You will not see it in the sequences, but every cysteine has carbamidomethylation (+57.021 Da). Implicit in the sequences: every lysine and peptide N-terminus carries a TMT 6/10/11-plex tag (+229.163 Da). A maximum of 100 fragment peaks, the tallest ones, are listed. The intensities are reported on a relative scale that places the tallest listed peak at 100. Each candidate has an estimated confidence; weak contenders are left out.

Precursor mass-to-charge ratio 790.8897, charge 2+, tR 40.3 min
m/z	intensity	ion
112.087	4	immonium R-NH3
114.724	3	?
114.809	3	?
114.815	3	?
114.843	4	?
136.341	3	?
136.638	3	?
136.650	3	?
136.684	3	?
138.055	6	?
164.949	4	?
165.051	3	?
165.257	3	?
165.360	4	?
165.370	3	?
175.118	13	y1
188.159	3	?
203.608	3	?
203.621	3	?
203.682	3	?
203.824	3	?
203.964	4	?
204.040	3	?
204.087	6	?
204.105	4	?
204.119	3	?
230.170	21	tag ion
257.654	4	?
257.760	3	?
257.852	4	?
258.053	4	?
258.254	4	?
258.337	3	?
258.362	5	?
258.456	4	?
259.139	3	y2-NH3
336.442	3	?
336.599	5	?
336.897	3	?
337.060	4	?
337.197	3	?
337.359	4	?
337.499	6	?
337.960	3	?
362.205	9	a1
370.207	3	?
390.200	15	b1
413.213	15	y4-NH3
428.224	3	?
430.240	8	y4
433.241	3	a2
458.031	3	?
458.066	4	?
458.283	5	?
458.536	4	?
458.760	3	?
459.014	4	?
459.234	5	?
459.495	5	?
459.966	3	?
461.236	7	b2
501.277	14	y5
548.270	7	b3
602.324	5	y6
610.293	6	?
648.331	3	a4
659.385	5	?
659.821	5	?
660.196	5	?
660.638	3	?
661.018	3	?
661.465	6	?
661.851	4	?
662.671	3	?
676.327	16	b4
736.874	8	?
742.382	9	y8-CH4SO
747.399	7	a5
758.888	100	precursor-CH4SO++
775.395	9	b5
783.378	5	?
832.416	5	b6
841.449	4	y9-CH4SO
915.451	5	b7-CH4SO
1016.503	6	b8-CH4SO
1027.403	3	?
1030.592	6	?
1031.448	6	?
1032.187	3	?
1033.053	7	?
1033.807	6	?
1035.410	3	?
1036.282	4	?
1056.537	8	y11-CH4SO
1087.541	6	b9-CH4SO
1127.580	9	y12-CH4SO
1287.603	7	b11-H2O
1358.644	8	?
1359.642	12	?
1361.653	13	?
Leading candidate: CASQVGM(+15.99)TAPGTR
Match confidence: 0.99
Modifications: oxidation on M7
Molecular formula: C60[13C]4H110N19[15N]O22S2
Calculated monoisotopic mass: 1579.7650 Da
Precursor mass error: -0.1 ppm
Share of listed intensity explained: 51%
Bonds covered: 10 of 12
Source protein: Calponin-2 (Cnn2, Q08093)
Location: 215-227
Species: Mus musculus
Residues whose order the peaks leave open: P10-T12

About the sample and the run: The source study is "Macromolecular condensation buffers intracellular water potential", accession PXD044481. In terms of species, the sample is from Mus musculus. Recorded for this sample: material: primary lung fibroblasts; tmt channels: control, hypoosmotic, hyperosmotic, low temperature, high temperature (duplicates) mixed in one run. The peptides come from proteins digested with trypsin. Which instrument and fragmentation? Q Exactive and HCD.